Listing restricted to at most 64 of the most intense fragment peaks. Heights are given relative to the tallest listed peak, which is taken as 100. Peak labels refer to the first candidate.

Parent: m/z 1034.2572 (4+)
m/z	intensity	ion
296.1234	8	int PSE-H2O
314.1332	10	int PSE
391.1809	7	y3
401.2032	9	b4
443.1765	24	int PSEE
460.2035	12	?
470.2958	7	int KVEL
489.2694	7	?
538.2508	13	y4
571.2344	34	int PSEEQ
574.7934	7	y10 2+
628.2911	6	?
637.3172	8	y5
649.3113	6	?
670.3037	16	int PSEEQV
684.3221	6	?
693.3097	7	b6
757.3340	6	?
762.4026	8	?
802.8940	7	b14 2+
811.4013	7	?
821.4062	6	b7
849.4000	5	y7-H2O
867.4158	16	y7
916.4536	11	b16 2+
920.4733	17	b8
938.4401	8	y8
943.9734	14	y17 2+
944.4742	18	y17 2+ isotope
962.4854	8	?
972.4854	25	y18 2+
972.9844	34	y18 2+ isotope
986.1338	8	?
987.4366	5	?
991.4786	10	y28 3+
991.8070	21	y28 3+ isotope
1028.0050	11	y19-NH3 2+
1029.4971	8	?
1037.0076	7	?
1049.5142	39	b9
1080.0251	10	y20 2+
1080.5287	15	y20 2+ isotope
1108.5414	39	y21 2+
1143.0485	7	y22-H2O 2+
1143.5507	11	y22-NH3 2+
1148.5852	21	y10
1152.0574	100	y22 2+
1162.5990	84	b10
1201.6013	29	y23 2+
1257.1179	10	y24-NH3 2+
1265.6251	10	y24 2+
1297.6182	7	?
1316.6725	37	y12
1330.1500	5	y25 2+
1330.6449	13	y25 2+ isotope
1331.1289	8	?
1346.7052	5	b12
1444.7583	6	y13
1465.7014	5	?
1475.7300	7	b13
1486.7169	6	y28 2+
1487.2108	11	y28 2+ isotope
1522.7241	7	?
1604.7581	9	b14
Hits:
  LSAEYEKVELPSEEQVSGSQGPSEEKPAPLATEVFDEK: 0.99
Elemental formula: C180H281N43O68
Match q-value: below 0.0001
From protein: A-kinase anchor protein 12 (AKAP12, Q02952)
Protein's organism: Homo sapiens

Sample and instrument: Organisms in this study: Homo sapiens and Mus musculus. Peptides were produced with trypsin as the protease. Spectra were acquired on Q Exactive.